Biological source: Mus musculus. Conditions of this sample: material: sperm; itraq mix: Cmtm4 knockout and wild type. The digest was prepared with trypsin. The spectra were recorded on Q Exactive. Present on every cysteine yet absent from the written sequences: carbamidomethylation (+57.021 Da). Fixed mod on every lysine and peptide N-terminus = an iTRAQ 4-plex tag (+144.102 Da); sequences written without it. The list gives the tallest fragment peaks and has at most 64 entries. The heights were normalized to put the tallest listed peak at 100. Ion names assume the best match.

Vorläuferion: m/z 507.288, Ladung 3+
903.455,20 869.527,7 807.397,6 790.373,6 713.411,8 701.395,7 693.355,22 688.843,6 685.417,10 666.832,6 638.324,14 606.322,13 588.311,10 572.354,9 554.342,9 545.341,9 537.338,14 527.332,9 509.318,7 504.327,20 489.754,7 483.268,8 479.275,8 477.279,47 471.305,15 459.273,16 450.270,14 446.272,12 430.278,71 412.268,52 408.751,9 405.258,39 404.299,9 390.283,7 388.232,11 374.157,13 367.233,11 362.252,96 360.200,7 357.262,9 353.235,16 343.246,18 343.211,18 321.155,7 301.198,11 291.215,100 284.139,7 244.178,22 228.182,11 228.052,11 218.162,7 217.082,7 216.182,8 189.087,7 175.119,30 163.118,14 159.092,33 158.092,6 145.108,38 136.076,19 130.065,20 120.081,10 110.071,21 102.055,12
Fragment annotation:
- y1 +K, 291.215
- y2 +N, 405.258
- y3 +V, 504.327
- b1 +V, 244.178
- b2 +L, 357.262
- b3 +N, 471.305
- b4 +T, 572.354
- b5 +E, 701.395
- b7 +SD, 903.455
- y2-NH3, 388.232
- b4-H2O, 554.342
- a1, 216.182
- immonium E, 102.055
- whole tag, 145.108
Best match: VLNTESDLVNK, 99%
Calculated monoisotopic mass: 1518.8497 Da | Intensity explained: 28% | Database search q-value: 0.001 | Source protein: Sulfhydryl oxidase 1 (Qsox1, Q8BND5) | Species: Mus musculus | Order not shown by the fragments: S6-D7